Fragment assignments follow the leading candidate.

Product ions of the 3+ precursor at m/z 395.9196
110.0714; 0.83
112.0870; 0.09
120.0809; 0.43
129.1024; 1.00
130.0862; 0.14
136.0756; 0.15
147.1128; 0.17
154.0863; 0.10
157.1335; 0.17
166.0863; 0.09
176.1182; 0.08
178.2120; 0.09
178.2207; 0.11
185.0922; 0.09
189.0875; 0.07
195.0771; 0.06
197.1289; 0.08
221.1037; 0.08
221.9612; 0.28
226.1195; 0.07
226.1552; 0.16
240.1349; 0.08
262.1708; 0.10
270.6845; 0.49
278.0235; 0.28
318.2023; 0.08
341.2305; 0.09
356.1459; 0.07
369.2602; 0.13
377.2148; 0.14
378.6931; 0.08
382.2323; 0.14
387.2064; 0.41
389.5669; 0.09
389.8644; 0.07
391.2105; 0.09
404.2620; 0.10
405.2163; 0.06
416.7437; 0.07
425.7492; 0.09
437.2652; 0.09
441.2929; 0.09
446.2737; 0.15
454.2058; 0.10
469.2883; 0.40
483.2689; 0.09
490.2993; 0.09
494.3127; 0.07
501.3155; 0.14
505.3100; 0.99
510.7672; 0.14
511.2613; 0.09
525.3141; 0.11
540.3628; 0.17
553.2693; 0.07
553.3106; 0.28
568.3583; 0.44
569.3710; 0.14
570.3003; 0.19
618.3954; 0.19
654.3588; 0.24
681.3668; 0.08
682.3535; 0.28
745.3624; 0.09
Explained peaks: y1 +K at 147.11 | y3 +TR at 404.26 | y4 +T at 505.31 | y5 +I at 618.40 | y8(2+) +RQV at 501.32 | b3 +AIR at 341.23 | b4 +Q at 469.29 | b5 +V at 568.36 | y1-H2O at 129.10 | y1-NH3 at 130.09 | a2 at 157.13 | a4 at 441.29 | a5 at 540.36 | imm. R-NH3 at 112.09
Likeliest peptide: AIRQVITTRK
Confidence: 99%
Modifications: none
Calculated mass: 1184.7353 Da
Precursor mass error: +1.4 ppm
Cleavages seen: 7 of 9
Species: Homo sapiens
Order taken from the database: A1-I2, T8-R9

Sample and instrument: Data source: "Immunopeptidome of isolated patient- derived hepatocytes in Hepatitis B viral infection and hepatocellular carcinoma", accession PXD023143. Source species: Homo sapiens. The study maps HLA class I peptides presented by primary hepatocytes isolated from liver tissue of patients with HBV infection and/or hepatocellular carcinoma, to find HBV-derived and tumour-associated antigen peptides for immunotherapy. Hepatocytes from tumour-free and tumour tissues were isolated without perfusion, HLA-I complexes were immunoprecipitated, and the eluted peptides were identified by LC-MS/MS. The peptides were not produced by a protease digestion step. Acquisition details: instrument Orbitrap Fusion Lumos, fragmentation HCD.